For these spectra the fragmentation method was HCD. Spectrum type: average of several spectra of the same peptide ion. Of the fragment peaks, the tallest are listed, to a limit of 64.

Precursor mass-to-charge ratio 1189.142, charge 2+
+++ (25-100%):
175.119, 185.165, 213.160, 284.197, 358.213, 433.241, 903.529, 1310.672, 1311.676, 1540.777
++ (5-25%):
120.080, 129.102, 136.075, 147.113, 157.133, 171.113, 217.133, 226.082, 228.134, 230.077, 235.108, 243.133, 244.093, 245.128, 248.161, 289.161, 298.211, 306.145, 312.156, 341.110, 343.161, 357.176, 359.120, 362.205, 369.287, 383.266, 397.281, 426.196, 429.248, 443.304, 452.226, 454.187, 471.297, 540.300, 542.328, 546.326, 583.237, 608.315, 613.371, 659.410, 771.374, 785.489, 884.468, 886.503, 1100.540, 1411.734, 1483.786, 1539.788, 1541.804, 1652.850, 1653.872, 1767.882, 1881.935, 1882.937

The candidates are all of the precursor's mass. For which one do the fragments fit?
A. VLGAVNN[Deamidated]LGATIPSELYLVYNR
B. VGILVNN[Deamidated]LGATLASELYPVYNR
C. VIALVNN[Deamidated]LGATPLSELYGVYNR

It is C, VIALVNN[Deamidated]LGATPLSELYGVYNR.

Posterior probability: 90%
Could also be: VIALVN[Deamidated]NLGATPLSELYGVYNR 10%
Fragment assignments for the first candidate:
m/z 284.197: b3
m/z 213.160: b2
m/z 1311.676: y11 isotope
m/z 185.165: a2
m/z 1310.672: y11
m/z 175.119: y1
m/z 433.241: int. LYGV
m/z 1540.777: y14 isotope
m/z 1539.788: y14
m/z 397.281: b4
m/z 1653.872: y15 isotope
m/z 369.287: a4
m/z 298.211: int. IAL
m/z 1767.882: y16
m/z 608.315: y5
m/z 1411.734: y12
m/z 136.075: immonium Y
m/z 452.226: y3
m/z 230.077: int. NN[Deamidated]
m/z 1881.935: y17
m/z 1652.850: y15
m/z 243.133: int. EL
m/z 343.161: int. NN[Deamidated]L
m/z 1100.540: y9
m/z 771.374: y6
m/z 884.468: y7
m/z 171.113: int. LG
m/z 357.176: int. N[Deamidated]LGA
m/z 1541.804: y14 2nd isotope
m/z 289.161: y2
m/z 540.300: int. PLSEL